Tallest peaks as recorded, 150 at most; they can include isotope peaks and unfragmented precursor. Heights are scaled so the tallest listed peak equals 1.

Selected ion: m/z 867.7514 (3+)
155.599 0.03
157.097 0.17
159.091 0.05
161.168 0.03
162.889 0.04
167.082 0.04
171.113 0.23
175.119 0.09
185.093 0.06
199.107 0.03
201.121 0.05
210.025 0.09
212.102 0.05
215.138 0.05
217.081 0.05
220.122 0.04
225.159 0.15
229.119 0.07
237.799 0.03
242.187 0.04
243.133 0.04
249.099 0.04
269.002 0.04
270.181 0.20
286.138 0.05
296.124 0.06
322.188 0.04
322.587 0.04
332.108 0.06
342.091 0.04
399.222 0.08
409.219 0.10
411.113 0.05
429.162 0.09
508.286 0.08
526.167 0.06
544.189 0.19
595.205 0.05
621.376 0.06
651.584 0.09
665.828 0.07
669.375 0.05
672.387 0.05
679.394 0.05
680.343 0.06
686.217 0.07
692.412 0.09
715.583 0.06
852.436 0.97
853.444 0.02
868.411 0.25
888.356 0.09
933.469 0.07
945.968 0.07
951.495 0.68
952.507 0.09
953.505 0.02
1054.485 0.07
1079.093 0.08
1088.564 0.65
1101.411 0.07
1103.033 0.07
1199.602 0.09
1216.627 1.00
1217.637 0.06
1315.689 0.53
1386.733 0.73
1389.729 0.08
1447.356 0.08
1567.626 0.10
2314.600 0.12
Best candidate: LGVEPSEDDC[Carbamidomethyl]IAVQHVC[Carbamidomethyl]AIVSFR
Est. probability: 0.99
Also possible: none in contention
PTMs: carbamidomethylation on C10 and carbamidomethylation on C17
Molecular formula: C111H177N31O37S2
Theoretical neutral mass: 2600.2363 Da
Matched intensity: 72%
Bond coverage: 15 of 22
Neutral mass: 2600.232 Da
Peaks accounted for: 1216.627 [y10], 852.436 [y7], 1386.733 [y12], 951.495 [y8], 1088.564 [y9], 1315.689 [y11], 171.113 [b2], 270.181 [b3], 544.189 [int PSEDD], 157.097 [int GV], 409.219 [y3], 175.119 [y1], 952.507 [y8 M+1], 1199.602 [y10-NH3], 692.412 [y6], 429.162 [int PSED], 508.286 [y4], 399.222 [b4], 229.119 [int VE], 332.108 [int SED], 1217.637 [y10 M+1], 185.093 [int PS], 621.376 [y5], 286.138 [int GVE], 217.081 [int SE], 201.121 [int VE-CO], 322.188 [y2], 242.187 [a3], 167.082 [int PS-H2O], 853.444 [y7 M+1], 953.505 [y8 M+2]

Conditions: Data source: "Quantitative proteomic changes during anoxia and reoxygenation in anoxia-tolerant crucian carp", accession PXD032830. The sample: organism: Carassius carassius. Proteins were digested with trypsin. Which instrument? Q Exactive.